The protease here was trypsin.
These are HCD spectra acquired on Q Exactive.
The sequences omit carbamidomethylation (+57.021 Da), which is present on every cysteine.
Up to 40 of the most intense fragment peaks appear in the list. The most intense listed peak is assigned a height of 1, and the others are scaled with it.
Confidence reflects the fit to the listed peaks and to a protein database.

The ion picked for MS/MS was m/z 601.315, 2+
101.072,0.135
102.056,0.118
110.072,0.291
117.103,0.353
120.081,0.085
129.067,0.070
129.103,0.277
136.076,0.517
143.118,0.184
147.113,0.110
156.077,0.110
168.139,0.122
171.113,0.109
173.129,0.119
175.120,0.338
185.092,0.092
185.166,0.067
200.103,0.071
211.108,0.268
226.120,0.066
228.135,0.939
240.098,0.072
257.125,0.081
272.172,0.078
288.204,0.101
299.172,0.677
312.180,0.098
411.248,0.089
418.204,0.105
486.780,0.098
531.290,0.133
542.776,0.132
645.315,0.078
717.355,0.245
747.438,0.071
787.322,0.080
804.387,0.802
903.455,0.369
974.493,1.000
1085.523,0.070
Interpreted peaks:
| m/z | ion |
|---|---|
| 175.120 | y1 |
| 418.204 | y4 |
| 531.290 | y5 |
| 717.355 | y7 |
| 804.387 | y8 |
| 903.455 | y9 |
| 974.493 | y10 |
| 228.135 | b2 |
| 299.172 | b3 |
| 1085.523 | y11-17 |
| 542.776 | y11-18(2+) |
| 211.108 | b2-17 |
| 143.118 | internal AV-28 |
| 171.113 | internal AV |
| 200.103 | internal QA |
| 101.072 | immonium Q |
| 102.056 | immonium E |
Candidates: {"VQAVSGELGGER": "near certain"}
Theoretical neutral mass: 1200.6099 Da | Intensity explained: 65% | Bonds covered: 7 of 11 | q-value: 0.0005 | Order not fixed by the main ion series: V1-Q2, G6-E7, G9-E11